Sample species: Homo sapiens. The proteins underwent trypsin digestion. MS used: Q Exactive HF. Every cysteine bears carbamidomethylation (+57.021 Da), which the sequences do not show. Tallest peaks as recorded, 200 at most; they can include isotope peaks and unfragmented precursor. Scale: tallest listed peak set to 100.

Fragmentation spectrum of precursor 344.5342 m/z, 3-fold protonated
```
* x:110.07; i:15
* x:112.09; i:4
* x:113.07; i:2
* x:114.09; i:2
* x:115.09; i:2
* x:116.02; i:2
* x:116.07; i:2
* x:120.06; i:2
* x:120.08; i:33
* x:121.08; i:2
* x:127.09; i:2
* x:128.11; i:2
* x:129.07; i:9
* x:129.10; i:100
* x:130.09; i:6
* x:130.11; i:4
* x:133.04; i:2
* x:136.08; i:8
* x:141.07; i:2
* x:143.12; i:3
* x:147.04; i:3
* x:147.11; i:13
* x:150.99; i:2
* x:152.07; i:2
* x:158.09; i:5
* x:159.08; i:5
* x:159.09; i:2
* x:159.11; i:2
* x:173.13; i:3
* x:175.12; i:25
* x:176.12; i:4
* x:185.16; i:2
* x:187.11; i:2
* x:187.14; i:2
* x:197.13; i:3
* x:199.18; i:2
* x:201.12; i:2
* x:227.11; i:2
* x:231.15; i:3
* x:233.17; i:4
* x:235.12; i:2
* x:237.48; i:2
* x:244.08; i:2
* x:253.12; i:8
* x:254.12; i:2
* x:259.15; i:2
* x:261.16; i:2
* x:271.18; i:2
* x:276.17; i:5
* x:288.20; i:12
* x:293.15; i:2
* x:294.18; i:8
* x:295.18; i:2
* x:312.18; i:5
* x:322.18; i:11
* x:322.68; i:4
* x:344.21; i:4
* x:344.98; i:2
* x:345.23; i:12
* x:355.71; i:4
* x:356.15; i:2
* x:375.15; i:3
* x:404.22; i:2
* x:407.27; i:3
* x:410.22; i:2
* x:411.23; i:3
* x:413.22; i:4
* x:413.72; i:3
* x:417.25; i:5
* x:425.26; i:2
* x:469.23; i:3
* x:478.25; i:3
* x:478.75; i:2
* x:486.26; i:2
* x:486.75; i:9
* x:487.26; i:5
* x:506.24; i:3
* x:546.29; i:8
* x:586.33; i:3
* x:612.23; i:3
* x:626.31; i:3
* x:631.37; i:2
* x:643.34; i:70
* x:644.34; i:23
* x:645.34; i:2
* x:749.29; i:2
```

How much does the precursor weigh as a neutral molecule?
Take the m/z, subtract 1.00728, multiply what remains by 3, and you get 1030.581 Da.

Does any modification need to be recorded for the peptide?
No.

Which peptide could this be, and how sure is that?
{"IFKPEELR": "almost certain, 99%"}

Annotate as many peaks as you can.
[(643.34, "y5"), (120.08, "immonium F"), (175.12, "y1"), (644.34, "y5 13C"), (288.20, "y2"), (322.18, "y5^2"), (546.29, "y4"), (158.09, "y1-NH3"), (417.25, "y3"), (112.09, "immonium R-NH3"), (233.17, "a2"), (322.68, "y5^2 13C"), (176.12, "y1 13C"), (626.31, "y5-NH3"), (469.23, "int PEEL"), (356.15, "int PEE"), (121.08, "immonium F 13C"), (271.18, "y2-NH3"), (645.34, "y5 13C2"), (261.16, "b2")]